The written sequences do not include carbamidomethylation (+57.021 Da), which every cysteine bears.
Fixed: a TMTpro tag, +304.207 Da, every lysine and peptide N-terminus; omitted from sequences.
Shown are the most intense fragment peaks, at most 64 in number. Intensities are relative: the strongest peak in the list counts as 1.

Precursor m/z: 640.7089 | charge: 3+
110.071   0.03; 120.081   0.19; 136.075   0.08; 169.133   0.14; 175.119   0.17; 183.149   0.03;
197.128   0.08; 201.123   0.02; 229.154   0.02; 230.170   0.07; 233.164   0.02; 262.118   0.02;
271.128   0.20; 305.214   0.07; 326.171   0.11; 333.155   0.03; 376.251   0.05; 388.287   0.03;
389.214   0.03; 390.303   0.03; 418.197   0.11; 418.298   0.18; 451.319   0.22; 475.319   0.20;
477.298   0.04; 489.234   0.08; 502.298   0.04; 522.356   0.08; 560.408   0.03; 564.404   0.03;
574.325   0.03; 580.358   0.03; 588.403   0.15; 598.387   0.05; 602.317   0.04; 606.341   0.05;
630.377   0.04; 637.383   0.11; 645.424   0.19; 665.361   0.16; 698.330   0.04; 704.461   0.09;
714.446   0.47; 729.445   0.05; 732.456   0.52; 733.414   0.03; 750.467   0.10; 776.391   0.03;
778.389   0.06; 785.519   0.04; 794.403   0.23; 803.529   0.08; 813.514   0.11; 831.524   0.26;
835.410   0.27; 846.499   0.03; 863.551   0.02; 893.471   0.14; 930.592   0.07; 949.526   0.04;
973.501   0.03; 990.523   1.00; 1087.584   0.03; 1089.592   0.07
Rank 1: LGLGSVVPVEYLVDR
Match confidence: almost certain
Elemental formula: C82[13C]7H147N19[15N]2O25 | Calculated monoisotopic mass: 1919.1053 Da | Share of listed intensity explained: 69% | Protein's organism: Mus musculus | Measured neutral mass: 1919.105 Da
Peaks accounted for: Y immonium 136.075, VP-CO internal 169.133, y(1) 175.119, VP internal 197.128, tag ion 305.214, PVE internal 326.171, y(3) 389.214, a(1) 390.303, b(1) 418.298, b(2) 475.319, PVEY internal 489.234, y(4) 502.298, a(3) 560.408, b(3) 588.403, PVEYL internal 602.317, b(4) 645.424, y(5) 665.361, a(5) 704.461, b(5)-H2O 714.446, b(5) 732.456, y(6)-H2O 776.391, y(6) 794.403, a(6) 803.529, b(6)-H2O 813.514, b(6) 831.524, y(7) 893.471, b(7) 930.592, y(8)-NH3 973.501, y(8) 990.523, y(9) 1089.592

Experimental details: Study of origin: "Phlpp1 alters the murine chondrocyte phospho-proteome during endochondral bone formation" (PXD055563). Organism(s): Mus musculus. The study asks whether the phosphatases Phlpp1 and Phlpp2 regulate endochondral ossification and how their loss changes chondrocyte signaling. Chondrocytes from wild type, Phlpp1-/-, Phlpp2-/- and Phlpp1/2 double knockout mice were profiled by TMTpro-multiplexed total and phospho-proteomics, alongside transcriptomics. Cleaved with trypsin. Mass spectrometer: Orbitrap Fusion Lumos.